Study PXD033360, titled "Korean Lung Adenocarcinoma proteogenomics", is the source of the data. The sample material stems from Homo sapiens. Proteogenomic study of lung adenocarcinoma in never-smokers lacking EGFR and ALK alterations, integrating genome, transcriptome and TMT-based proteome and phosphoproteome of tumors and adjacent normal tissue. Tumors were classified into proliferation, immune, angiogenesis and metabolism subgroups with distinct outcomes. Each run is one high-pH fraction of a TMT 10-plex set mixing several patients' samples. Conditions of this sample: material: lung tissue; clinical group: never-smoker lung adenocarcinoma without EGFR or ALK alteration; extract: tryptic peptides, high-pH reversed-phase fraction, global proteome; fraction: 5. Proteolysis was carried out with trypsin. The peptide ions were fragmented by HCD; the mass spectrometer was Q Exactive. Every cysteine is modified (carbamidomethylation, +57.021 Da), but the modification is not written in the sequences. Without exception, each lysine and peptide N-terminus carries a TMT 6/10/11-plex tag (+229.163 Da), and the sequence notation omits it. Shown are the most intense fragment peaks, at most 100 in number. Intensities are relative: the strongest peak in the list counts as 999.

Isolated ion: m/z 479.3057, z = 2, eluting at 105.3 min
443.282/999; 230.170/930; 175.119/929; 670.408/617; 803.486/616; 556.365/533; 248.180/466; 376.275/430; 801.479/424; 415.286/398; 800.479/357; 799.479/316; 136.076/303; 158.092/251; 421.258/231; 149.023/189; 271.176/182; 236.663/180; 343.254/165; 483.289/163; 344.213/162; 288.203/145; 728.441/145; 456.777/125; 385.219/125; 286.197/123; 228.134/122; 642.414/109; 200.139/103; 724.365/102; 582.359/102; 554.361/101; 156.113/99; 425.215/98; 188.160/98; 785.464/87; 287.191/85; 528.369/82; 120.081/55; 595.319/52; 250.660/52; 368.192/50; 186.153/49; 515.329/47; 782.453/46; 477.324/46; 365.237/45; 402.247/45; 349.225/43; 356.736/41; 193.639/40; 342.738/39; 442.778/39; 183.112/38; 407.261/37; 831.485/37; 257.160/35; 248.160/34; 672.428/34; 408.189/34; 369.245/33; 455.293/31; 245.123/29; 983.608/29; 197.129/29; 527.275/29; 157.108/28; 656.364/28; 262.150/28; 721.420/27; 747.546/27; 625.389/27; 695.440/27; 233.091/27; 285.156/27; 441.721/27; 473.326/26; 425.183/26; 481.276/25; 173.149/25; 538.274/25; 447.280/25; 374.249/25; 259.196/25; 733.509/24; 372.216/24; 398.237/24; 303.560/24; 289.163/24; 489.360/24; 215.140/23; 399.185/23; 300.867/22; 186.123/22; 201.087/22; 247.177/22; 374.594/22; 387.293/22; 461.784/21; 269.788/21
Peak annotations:
175.119	y1 +R
288.203	y2 +L
402.247	y3 +N
515.329	y4 +I
287.191	b1 +G
344.213	b2 +G
443.282	b3 +V
556.365	b4 +I
670.408	b5 +N
157.108	y1-18
158.092	y1-17
271.176	y2-17
385.219	y3-17
259.196	a1
415.286	a3
528.369	a4
642.414	a5
230.170	cleaved tag
What it could be:
* GGVINLR (0.95)
Modified residues: only the fixed ones; Calculated monoisotopic mass: 956.5970 Da; Precursor error: -0.2 ppm; Explained intensity: 45%; Bond coverage: 6 of 6; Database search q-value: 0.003; From protein: tRNA (adenine(58)-N(1))-methyltransferase non-catalytic subunit TRM6 (TRMT6, Q9UJA5); Precursor neutral mass: 956.597 Da; Order not shown by the fragments: none